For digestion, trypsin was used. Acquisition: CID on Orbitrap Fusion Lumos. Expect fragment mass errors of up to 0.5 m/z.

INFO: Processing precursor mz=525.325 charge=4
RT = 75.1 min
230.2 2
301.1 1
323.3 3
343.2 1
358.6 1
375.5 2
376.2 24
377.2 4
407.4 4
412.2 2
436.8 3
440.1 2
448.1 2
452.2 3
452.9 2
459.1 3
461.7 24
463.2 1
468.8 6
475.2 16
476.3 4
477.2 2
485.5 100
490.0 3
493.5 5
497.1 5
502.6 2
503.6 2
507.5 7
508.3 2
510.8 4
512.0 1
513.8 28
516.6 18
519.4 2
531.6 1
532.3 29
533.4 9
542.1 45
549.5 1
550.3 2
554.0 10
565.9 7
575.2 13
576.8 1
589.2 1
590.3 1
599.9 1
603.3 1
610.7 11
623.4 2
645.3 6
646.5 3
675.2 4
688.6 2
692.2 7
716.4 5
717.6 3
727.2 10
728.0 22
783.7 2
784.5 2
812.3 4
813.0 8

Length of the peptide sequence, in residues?
Residue count: 14.

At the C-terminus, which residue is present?
Lysine, symbol K.

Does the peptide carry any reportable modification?
Reportable modification: yes; a TMT 6/10/11-plex tag on the N-terminus and a TMT 6/10/11-plex tag on K14.

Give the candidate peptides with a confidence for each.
{"(+229.16)-LREELVHIYAIGVK(+229.16)": "99%"}

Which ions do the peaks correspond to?
y1 = 376.2; y1 13C = 377.2; b9³⁺ = 461.7; y2 = 475.2; y2 13C = 476.3; b6²⁺ or b10³⁺ = 485.5; y3 = 532.3; y3 13C = 533.4; b12³⁺ = 542.1; b7²⁺ = 554.0; b13³⁺ = 575.2; b8²⁺ = 610.7; y5 = 716.4; y11-H2O²⁺ or b10²⁺ = 727.2

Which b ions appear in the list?
b7, b8, b9, b12 and b13.

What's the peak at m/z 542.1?
m/z 542.1 represents b12³⁺, namely the first 12 residues (LREELVHIYAIG), charge 3+.

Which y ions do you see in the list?
y1, y2, y3 and y5.

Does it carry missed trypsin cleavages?
After R2; 1 in total.